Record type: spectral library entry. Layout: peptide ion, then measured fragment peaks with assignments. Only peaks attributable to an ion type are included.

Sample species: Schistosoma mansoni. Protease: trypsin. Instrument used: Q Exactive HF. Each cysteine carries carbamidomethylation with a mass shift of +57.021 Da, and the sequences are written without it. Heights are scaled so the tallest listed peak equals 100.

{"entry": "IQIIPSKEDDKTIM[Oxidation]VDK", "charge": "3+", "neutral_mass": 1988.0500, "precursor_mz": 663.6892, "peak_mz": [147.112, 214.155, 225.123, 242.149, 262.140, 313.186, 355.234, 442.230, 672.285, 722.376, 761.369, 850.470, 901.501, 1016.529, 1080.529, 1145.563, 1209.575, 1457.743, 1521.751], "h": [19, 9, 17, 100, 9, 13, 25, 6, 9, 8, 7, 6, 7, 7, 12, 9, 10, 13, 17], "ann": ["y1", "a2", "b2-NH3", "b2", "y2", "internal PSK", "b3", "internal PSKE", "internal PSKEDD", "y6", "y13^2", "y7", "y8-CH4SO", "y9-CH4SO", "y9", "y10-CH4SO", "y10", "y13-CH4SO", "y13"]}
Estimated confidence: firm